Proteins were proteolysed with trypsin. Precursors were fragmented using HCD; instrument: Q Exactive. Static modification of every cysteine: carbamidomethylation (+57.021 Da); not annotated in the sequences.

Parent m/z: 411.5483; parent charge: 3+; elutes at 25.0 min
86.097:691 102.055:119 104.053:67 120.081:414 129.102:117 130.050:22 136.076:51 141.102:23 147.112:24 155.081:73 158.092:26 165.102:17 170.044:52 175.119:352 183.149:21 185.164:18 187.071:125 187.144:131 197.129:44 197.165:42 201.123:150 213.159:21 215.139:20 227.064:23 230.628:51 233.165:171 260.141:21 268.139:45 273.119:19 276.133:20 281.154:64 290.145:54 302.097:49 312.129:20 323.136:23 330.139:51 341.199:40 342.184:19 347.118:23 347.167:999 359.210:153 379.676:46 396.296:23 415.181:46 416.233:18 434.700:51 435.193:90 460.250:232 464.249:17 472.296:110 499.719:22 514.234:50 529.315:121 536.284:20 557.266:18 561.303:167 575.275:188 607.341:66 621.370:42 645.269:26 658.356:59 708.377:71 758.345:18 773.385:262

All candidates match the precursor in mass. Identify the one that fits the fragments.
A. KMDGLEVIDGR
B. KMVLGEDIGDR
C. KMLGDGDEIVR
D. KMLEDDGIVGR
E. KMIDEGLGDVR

Answer: B
In terms of matched b and y ions, the counts are 6 for A, 12 for B, 2 for C, 2 for D and 2 for E.

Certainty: 0.99
Matched peaks: imm(L/I) = 86.097, imm(E) = 102.055, imm(M) = 104.053, y1-NH3 = 158.092, y1 = 175.119, int. VL-CO = 185.164, int. GE = 187.071, int. VL = 213.159, y4++ = 230.628, b2 = 260.141, y2-NH3 = 273.119, y2 = 290.145, int. GED = 302.097, y3-NH3 = 330.139, b3-H2O = 341.199, b3-NH3 = 342.184, y3 = 347.167, b3 = 359.210, int. LGED = 415.181, y4 = 460.250, b4 = 472.296, b5 = 529.315, y5-H2O = 557.266, y5 = 575.275, b6 = 658.356, b7 = 773.385